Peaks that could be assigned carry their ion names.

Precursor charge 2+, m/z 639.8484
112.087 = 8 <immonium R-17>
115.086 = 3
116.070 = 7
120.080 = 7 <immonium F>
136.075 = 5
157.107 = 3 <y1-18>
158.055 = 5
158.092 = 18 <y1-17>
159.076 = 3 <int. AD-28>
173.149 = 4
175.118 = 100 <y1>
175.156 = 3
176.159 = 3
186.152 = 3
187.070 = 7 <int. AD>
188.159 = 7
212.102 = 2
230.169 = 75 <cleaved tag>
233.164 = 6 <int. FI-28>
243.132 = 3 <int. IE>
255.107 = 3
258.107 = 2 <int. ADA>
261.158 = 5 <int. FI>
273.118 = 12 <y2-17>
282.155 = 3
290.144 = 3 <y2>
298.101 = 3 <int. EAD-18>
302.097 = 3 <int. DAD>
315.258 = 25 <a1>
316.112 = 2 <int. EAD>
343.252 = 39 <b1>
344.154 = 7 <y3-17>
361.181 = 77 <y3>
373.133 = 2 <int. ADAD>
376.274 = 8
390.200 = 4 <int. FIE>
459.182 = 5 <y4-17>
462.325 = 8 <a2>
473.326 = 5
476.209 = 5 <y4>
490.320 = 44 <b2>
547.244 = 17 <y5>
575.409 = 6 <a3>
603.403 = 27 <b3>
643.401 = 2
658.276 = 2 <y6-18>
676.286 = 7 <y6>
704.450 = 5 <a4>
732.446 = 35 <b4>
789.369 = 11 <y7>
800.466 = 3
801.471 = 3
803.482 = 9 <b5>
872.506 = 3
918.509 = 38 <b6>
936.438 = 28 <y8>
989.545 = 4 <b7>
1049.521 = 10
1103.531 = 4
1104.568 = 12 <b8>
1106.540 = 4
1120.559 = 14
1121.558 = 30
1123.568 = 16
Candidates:
#1 [+229.1629]-LFIEADADR (confidence 0.99)
Calculated mass: 1277.6819 Da
Error: +0.3 ppm
Order taken from the database: none

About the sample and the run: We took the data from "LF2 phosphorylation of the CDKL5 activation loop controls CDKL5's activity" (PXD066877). The specimen is from Chlamydomonas reinhardtii. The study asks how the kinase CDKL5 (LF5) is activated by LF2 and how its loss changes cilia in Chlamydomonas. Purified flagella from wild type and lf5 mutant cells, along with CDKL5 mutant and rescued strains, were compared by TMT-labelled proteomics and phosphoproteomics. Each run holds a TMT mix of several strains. Sample conditions: method: TMT 6-plex, Q Exactive Plus. For digestion, trypsin was used. Fragment ions were generated by HCD.